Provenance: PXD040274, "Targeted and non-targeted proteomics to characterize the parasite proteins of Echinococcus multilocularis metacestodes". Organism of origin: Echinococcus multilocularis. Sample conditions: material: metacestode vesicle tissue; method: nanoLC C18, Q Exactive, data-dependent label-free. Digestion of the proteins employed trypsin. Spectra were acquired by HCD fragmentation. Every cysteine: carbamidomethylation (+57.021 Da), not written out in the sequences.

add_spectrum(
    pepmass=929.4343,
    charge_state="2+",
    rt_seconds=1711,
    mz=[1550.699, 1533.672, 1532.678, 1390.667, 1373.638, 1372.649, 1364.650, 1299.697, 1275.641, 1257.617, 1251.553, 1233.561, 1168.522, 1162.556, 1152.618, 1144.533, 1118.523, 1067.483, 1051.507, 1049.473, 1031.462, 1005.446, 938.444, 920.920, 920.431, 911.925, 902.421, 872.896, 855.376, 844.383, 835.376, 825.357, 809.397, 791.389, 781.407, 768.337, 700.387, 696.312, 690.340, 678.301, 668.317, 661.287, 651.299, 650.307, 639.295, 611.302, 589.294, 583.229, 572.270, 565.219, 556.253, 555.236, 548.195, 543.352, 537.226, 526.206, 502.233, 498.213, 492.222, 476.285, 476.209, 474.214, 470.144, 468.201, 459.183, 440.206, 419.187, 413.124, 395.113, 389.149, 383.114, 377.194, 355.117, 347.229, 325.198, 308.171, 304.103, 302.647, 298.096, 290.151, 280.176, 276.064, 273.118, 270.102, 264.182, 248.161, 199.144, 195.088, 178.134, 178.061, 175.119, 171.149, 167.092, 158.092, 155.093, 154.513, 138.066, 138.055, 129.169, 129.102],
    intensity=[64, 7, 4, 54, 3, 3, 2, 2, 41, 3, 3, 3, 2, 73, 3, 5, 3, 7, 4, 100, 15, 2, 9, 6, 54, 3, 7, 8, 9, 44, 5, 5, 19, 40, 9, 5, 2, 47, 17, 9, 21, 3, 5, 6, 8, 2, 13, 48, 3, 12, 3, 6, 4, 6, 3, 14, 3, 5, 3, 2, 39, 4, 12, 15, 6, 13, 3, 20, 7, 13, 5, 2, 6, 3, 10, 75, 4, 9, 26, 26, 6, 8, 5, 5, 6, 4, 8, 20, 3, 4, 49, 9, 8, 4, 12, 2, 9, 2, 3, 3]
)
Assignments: 158.092 -> y1-NH3 | 167.092 -> GH-CO internal | 175.119 -> y1 | 195.088 -> GH internal | 270.102 -> HC-CO internal | 273.118 -> y2-NH3 | 276.064 -> CD internal | 280.176 -> a3 | 298.096 -> HC internal | 308.171 -> b3 | 355.117 -> GHC internal | 389.149 -> CDL internal | 413.124 -> HCD internal | 419.187 -> y3 | 440.206 -> a4 | 459.183 -> y4-NH3 | 468.201 -> b4 | 470.144 -> GHCD internal | 476.209 -> y4 | 502.233 -> CDLI internal | 526.206 -> HCDL internal | 555.236 -> a5 | 565.219 -> b5-H2O | 572.270 -> y5-NH3 | 583.229 -> b5 | 589.294 -> y5 | 668.317 -> a6 | 678.301 -> b6-H2O | 690.340 -> y6 | 696.312 -> b6 | 791.389 -> y7 | 809.397 -> b7 | 835.376 -> y14-H2O(2+) | 844.383 -> y14(2+) | 872.896 -> y15(2+) | 902.421 -> y8-H2O | 920.431 -> y8 | 920.920 -> p-NH3(2+) | 938.444 -> b8 | 1031.462 -> y9-H2O | 1049.473 -> y9 | 1067.483 -> b9 | 1162.556 -> y10 | 1168.522 -> b10 | 1275.641 -> y11 | 1364.650 -> b12-H2O | 1372.649 -> y12-H2O | 1373.638 -> y12-NH3 | 1390.667 -> y12 | 1532.678 -> y13-H2O | 1533.672 -> y13-NH3 | 1550.699 -> y13
Candidate: LGHCDLIEETTIGEDR (high, 99%)
Chemical formula: C76H124N22O30S
Precursor mass error: -1.8 ppm
Intensity explained: 82%
Cleavages seen: 14 of 15
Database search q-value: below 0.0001